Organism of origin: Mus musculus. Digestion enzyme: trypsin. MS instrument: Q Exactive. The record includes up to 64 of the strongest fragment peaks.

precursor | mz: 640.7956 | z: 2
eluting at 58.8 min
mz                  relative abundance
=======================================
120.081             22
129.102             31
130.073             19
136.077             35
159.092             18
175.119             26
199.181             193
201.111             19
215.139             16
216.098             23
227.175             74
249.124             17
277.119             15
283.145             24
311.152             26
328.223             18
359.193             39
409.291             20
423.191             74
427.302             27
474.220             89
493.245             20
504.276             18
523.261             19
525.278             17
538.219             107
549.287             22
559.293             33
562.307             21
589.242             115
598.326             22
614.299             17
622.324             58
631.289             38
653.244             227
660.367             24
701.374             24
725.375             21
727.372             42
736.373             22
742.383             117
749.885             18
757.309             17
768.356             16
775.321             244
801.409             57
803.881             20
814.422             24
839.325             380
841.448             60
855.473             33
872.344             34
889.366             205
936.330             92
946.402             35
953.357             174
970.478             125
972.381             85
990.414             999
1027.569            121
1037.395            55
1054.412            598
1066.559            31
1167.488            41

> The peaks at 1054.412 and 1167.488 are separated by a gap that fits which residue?
Taking the difference yields 113.076, in agreement with leucine or isoleucine (L/I), residue mass 113.084.

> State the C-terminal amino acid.
K = lysine.

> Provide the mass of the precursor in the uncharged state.
1279.577 Da, i.e. (m/z − 1.00728) × 2.

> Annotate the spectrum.
ion	m/z
y3 +M[Oxidation]EK	423.191
y4 +D	538.219
y5 +D	653.244
y6 +W	839.325
y7 +N	953.357
y8 +T	1054.412
y9 +I	1167.488
b2 +II	227.175
b3 +T	328.223
y1-H2O	129.102
y3-CH4SO	359.193
y4-CH4SO	474.220
y5-CH4SO	589.242
y6-CH4SO	775.321
y7-CH4SO	889.366
y8-CH4SO	990.414
y8-NH3	1037.395
a2	199.181
Imm-W	159.092

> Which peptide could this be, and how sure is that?
IITNWDDM[Oxidation]EK, 0.99